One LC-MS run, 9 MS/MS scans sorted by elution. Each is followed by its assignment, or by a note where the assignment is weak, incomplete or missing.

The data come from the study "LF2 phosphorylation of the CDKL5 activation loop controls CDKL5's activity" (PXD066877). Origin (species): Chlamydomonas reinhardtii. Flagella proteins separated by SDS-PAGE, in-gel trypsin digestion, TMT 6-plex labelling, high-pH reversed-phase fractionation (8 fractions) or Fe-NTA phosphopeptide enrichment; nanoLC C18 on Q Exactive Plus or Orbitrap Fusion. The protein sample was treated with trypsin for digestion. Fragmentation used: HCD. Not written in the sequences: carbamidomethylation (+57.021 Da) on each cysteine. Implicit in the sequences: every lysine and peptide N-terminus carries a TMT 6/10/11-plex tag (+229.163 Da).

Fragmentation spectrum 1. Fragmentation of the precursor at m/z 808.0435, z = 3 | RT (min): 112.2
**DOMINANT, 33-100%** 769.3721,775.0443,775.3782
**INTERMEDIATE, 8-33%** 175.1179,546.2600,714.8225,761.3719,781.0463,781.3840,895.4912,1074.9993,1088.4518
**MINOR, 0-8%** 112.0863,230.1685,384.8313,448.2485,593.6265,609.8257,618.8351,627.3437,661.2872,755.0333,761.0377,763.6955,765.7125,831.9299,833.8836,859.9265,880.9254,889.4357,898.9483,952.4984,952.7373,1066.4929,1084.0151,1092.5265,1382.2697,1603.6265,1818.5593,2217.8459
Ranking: {"ANSRPAS[+79.9663]PSRPSGGEDGGAADR via the M+1 peak": "likely, 80%", "ANS[+79.9663]RPASPSRPSGGEDGGAADR via the M+1 peak": "long shot, 5%"}
Positional isomers that this scan does not fully resolve.
Ion assignments, taking the likeliest candidate: 112.09 -> R-NH3 immonium; 175.12 -> y1; 230.17 -> tag ion; 448.25 -> b7-H3PO4^2; 546.26 -> y6; 661.29 -> y7; 714.82 -> y15^2; 775.04 -> parent-H3PO4^3; 775.38 -> parent-H3PO4^3 M+1; 831.93 -> b15-H3PO4^2; 889.44 -> b16-H3PO4^2; 895.49 -> b7-H3PO4; 1066.49 -> b20^2; 1075.00 -> b21-H3PO4^2; 1088.45 -> y12

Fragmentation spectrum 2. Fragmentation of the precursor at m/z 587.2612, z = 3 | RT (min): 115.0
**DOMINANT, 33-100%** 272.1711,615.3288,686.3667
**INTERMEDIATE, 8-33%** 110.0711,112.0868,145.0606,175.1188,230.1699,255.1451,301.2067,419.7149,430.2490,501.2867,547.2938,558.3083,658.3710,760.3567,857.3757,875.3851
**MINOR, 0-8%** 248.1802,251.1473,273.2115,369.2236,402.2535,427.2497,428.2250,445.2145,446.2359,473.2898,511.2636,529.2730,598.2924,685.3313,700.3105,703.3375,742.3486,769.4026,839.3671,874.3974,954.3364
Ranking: {"AEAGGATNGSSTSS[+79.9663]PR via the M+1 peak": "toss-up, 50%", "AEAGGATNGSST[+79.9663]SSPR via the M+1 peak": "long shot, 25%", "AEAGGATNGSS[+79.9663]TSSPR via the M+1 peak": "long shot, 5%", "AEAGGATNGS[+79.9663]STSSPR via the M+1 peak": "long shot, 5%", "something unlisted": "long shot, 15%"}
Positional isomers that this scan does not fully resolve.
Ion assignments, taking the likeliest candidate: 112.09 -> R-NH3 immonium; 145.06 -> int GS; 175.12 -> y1; 230.17 -> tag ion; 255.15 -> y2-NH3; 272.17 -> y2; 273.21 -> a1; 301.21 -> b1; 402.25 -> a2; 428.23 -> y4-H3PO4; 430.25 -> b2; 473.29 -> a3; 501.29 -> b3; 529.27 -> y5-H3PO4; 558.31 -> b4; 615.33 -> b5; 658.37 -> a6; 686.37 -> b6; 703.34 -> y7-H3PO4; 760.36 -> y8-H3PO4; 769.40 -> b7-H2O; 874.40 -> y9-H3PO4

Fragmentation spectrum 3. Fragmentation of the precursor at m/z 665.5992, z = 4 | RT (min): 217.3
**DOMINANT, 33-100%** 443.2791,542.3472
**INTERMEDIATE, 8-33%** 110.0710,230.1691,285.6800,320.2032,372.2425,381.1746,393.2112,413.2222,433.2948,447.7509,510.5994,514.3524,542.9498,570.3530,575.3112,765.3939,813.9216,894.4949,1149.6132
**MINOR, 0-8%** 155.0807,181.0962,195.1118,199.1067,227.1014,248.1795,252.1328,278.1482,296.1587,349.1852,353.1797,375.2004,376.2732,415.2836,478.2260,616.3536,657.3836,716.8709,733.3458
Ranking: {"AAAVPPPTPPGPEPSAPS[+79.9663]ASHGK via the M+1 peak": "very likely, 95%"}
Ion assignments: 110.07 -> H immonium; 155.08 -> int PG; 181.10 -> int PT-H2O; 195.11 -> int PP; 199.11 -> int PT; 227.10 -> int PE; 230.17 -> tag ion; 252.13 -> int PPG; 278.15 -> int PPT-H2O; 285.68 -> y3^2; 296.16 -> int PPT; 349.19 -> int PPGP; 353.18 -> int TPPG; 372.24 -> b2; 376.27 -> y1; 381.17 -> int PGPE; 393.21 -> int PPPT; 415.28 -> a3; 433.29 -> y2; 443.28 -> b3; 447.75 -> y7-H3PO4^2; 478.23 -> int PPGPE; 514.35 -> a4; 542.35 -> b4; 570.35 -> y3; 575.31 -> y10-H3PO4^2; 657.38 -> y4; 716.87 -> y13-H3PO4^2; 765.39 -> y14-H3PO4^2; 813.92 -> y15-H3PO4^2; 894.49 -> y7-H3PO4; 1149.61 -> y10-H3PO4

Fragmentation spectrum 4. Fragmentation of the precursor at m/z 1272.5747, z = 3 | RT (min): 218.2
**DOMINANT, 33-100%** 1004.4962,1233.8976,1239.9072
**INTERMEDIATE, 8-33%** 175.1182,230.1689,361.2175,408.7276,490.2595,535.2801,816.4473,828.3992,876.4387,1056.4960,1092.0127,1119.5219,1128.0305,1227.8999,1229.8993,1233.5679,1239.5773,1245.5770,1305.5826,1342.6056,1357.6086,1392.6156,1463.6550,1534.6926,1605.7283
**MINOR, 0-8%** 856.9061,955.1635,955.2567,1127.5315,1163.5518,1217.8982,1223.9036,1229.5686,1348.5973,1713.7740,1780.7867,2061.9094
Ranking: {"GTGSQRPSS[+79.9663]AGGGAGSEGPGSSAAAASGEDGAGSLEESVR via the M+1 peak": "toss-up, 55%", "GTGSQRPS[+79.9663]SAGGGAGSEGPGSSAAAASGEDGAGSLEESVR via the M+1 peak": "long shot, 25%", "GTGSQRPSSAGGGAGS[+79.9663]EGPGSSAAAASGEDGAGSLEESVR via the M+1 peak": "long shot, 5%"}
Positional isomers that this scan does not fully resolve.
Ion assignments, taking the likeliest candidate: 175.12 -> y1; 230.17 -> tag ion; 361.22 -> y3; 408.73 -> b6^2; 490.26 -> y4; 535.28 -> b9-H3PO4^2; 816.45 -> b6; 828.40 -> b17-H3PO4^2; 856.91 -> b18-H3PO4^2; 876.44 -> y8; 1004.50 -> y10; 1056.50 -> b23-H3PO4^2; 1092.01 -> b24-H3PO4^2; 1119.52 -> y11; 1127.53 -> b25-H3PO4^2; 1128.03 -> b25-H3PO4^2 M+1; 1239.58 -> parent-H3PO4^3; 1239.91 -> parent-H3PO4^3 M+1; 1305.58 -> y13; 1392.62 -> y14; 1463.66 -> y15; 1534.69 -> y16; 1605.73 -> y17; 2061.91 -> y23

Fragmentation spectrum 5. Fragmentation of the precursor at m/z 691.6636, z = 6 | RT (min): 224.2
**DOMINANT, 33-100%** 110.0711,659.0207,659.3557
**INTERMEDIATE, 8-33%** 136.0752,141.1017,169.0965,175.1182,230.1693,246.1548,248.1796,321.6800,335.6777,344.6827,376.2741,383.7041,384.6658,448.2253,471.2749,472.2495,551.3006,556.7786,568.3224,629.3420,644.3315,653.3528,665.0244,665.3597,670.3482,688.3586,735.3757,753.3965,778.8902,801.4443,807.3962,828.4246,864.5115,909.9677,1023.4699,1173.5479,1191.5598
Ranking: {"EQAAHEY[+79.9663]LGTHSPGPAAYSPDVSPTRPSPPAYSSPGR via the M+1 peak": "long shot, 25%", "EQAAHEYLGTHSPGPAAY[+79.9663]SPDVSPTRPSPPAYSSPGR via the M+1 peak": "long shot, 20%", "EQAAHEYLGTHS[+79.9663]PGPAAYSPDVSPTRPSPPAYSSPGR via the M+1 peak": "long shot, 5%", "something unlisted": "toss-up, 50%"}
Positional isomers that this scan does not fully resolve.
Ion assignments, taking the likeliest candidate: 110.07 -> H immonium; 136.08 -> Y immonium; 175.12 -> y1; 230.17 -> tag ion; 383.70 -> b5^2; 448.23 -> b6^2; 629.34 -> b4; 735.38 -> y14^2; 778.89 -> y15^2; 828.42 -> y16^2

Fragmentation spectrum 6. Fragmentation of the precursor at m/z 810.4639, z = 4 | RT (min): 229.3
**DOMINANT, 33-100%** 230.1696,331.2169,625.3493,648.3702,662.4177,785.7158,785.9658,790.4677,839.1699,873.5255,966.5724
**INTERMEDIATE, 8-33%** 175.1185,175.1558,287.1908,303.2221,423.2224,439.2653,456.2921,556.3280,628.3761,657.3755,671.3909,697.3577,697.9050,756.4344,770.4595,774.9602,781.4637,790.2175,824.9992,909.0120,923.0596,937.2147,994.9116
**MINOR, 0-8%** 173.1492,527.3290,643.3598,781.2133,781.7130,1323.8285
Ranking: {"TPQS[+79.9663]PKTDVPPLDKPLQTAPALR via the M+1 peak": "likely, 75%", "TPQSPKT[+79.9663]DVPPLDKPLQTAPALR via the M+1 peak": "long shot, 20%"}
Positional isomers that this scan does not fully resolve.
Ion assignments, taking the likeliest candidate: 175.12 -> y1; 230.17 -> tag ion; 303.22 -> a1; 331.22 -> b1; 423.22 -> int PPLD; 439.27 -> y4-NH3; 456.29 -> y4; 527.33 -> y5; 556.33 -> b3; 625.35 -> b4-H3PO4; 628.38 -> y6; 648.37 -> b8-H3PO4^2; 662.42 -> y10^2; 671.39 -> int PKTD; 697.36 -> b8^2; 697.91 -> b9-H3PO4^2; 756.43 -> y7; 770.46 -> int PKTDV; 785.72 -> parent-H3PO4^4; 785.97 -> parent-H3PO4^4 M+1; 825.00 -> y13^2; 839.17 -> y19^3; 873.53 -> y14^2; 909.01 -> b13-H3PO4^2; 923.06 -> y15^2; 966.57 -> y9; 1323.83 -> y10

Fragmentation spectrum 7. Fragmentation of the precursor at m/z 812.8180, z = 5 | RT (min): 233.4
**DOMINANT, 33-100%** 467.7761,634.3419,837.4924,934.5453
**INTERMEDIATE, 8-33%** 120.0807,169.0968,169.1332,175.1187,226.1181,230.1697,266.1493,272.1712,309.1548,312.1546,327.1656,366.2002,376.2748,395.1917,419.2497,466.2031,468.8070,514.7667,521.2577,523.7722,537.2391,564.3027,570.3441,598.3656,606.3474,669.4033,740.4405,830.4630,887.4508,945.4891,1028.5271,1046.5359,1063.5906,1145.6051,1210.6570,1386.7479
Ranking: {"SM[+15.9949]GLPVDTVLQPQTVTAAAASS[+79.9663]QGAAAFEPPAAGAVVPR via the M+1 peak": "long shot, 25%", "SM[+15.9949]GLPVDTVLQPQTVTAAAAS[+79.9663]SQGAAAFEPPAAGAVVPR via the M+1 peak": "long shot, 25%", "SM[+15.9949]GLPVDTVLQPQT[+79.9663]VTAAAASSQGAAAFEPPAAGAVVPR via the M+1 peak": "long shot, 20%", "SM[+15.9949]GLPVDTVLQPQTVT[+79.9663]AAAASSQGAAAFEPPAAGAVVPR via the M+1 peak": "long shot, 15%"}
Positional isomers that this scan does not fully resolve.
Ion assignments, taking the likeliest candidate: 120.08 -> F immonium; 169.10 -> int PA; 175.12 -> y1; 226.12 -> int QP; 230.17 -> tag ion; 266.15 -> int PPA; 272.17 -> y2; 309.15 -> int PQT-H2O; 312.15 -> int PVD; 327.17 -> int PQT; 395.19 -> int EPPA; 419.25 -> y9^2; 467.78 -> y10^2; 521.26 -> b3; 570.34 -> b4-CH4SO; 598.37 -> y6; 606.35 -> a4; 634.34 -> b4; 669.40 -> y7; 740.44 -> y8; 830.46 -> b6; 837.49 -> y9; 934.55 -> y10; 945.49 -> b7; 1028.53 -> b8-H2O; 1046.54 -> b8; 1063.59 -> y11; 1145.61 -> b9; 1210.66 -> y12; 1386.75 -> b11

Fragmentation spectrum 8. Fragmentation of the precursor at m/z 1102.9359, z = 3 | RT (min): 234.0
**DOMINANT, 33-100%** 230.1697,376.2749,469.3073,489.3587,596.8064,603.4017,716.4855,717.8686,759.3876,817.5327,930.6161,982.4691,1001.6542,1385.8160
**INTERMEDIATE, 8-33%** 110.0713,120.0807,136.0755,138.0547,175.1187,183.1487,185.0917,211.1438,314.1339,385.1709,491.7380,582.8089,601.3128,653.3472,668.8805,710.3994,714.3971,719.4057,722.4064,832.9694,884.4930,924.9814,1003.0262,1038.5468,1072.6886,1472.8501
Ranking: {"RT[+79.9663]WTGAPLLETINASPSEAALTLNIK via the M+1 peak": "toss-up, 60%", "RTWT[+79.9663]GAPLLETINASPSEAALTLNIK via the M+1 peak": "long shot, 35%"}
Positional isomers that this scan does not fully resolve.
Ion assignments, taking the likeliest candidate: 183.15 -> int PL-CO; 185.09 -> int SP; 211.14 -> int PL; 230.17 -> tag ion; 314.13 -> int PSE; 376.27 -> y1; 385.17 -> int PSEA; 469.31 -> b2-H3PO4; 489.36 -> y2; 491.74 -> b6^2; 596.81 -> b8^2; 603.40 -> y3; 653.35 -> b9^2; 668.88 -> b10-H3PO4^2; 716.49 -> y4; 717.87 -> b10^2; 719.41 -> b11-H3PO4^2; 759.39 -> b11-H2O^2; 817.53 -> y5; 832.97 -> b13-H3PO4^2; 884.49 -> b6-H3PO4; 930.62 -> y6; 982.47 -> b6; 1001.65 -> y7; 1072.69 -> y8; 1385.82 -> y11; 1472.85 -> y12

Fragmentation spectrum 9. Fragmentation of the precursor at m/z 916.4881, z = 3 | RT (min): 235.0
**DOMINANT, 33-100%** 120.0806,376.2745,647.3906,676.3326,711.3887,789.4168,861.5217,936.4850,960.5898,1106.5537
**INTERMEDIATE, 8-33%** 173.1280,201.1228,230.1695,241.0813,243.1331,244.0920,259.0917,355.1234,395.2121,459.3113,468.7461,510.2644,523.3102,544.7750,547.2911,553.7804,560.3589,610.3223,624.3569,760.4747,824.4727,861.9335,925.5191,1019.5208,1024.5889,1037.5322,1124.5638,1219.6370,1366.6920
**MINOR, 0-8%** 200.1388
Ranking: {"STEEIFTSLEENIVTLSTM[+15.9949]K via the M+1 peak": "near certain, 99%"}
Ion assignments: 120.08 -> F immonium; 173.13 -> int SL-CO; 201.12 -> int SL; 230.17 -> tag ion; 241.08 -> int EE-H2O; 243.13 -> int EI; 244.09 -> int EN; 259.09 -> int EE; 376.27 -> y1; 459.31 -> y2-CH4SO; 523.31 -> y2; 547.29 -> b3; 560.36 -> y3-CH4SO; 624.36 -> y3; 647.39 -> y4-CH4SO; 676.33 -> b4; 711.39 -> y4; 760.47 -> y5-CH4SO; 789.42 -> b5; 824.47 -> y5; 861.52 -> y6-CH4SO; 925.52 -> y6; 936.49 -> b6; 960.59 -> y7-CH4SO; 1019.52 -> b7-H2O; 1024.59 -> y7; 1037.53 -> b7; 1106.55 -> b8-H2O; 1124.56 -> b8; 1219.64 -> b9-H2O; 1366.69 -> b10